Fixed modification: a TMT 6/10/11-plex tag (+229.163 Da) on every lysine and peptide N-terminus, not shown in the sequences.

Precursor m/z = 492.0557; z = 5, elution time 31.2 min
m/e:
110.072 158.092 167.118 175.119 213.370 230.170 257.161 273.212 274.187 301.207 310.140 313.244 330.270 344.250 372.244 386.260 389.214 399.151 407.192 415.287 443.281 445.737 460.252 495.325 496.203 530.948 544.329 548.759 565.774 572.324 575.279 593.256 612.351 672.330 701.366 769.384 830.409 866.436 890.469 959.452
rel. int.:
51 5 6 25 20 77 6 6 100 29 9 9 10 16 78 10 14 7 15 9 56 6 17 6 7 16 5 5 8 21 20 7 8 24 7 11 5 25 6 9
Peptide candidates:
1. AAAEEEEHHKPPPDADVR [99%]
Formula: C100[13C]8H168N28[15N]2O35
Theoretical neutral mass: 2455.2497 Da
Precursor mass error: -3.1 ppm
Bond coverage: 17 of 17
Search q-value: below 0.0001
Protein: Solute carrier family 16 member 3 (SLC16A3, A0A9L0S8P9)
Location: 599-616
Species: Equus caballus
Observed mass: 2455.242 Da
Fragment matches: [(110.072, "imm. H"), (158.092, "y1-NH3"), (175.119, "y1"), (230.170, "tag ion"), (257.161, "y2-NH3"), (273.212, "a1"), (274.187, "y2"), (301.207, "b1"), (310.140, "internal PPD"), (344.250, "a2"), (372.244, "b2"), (389.214, "y3"), (399.151, "internal PDAD"), (407.192, "internal PPPD"), (415.287, "a3"), (443.281, "b3"), (460.252, "y4"), (495.325, "internal HK"), (496.203, "internal PPDAD"), (530.948, "b10 3+"), (544.329, "a4"), (548.759, "b8 2+"), (572.324, "b4"), (575.279, "y5"), (593.256, "internal PPPDAD"), (612.351, "y9 2+"), (672.330, "y6"), (701.366, "b5"), (769.384, "y7"), (830.409, "b6"), (866.436, "y8"), (959.452, "b7")]

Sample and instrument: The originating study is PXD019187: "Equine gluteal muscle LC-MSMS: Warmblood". Taxon: Equus caballus. Sample details: strain: Warmblood; material: gluteus medius muscle; mixed groups: myofibrillar myopathy and control horses in one TMT10 set; extract: RIPA buffer protein extract, tryptic peptides. Proteins were cut into peptides with trypsin. Instrument = Q Exactive HF.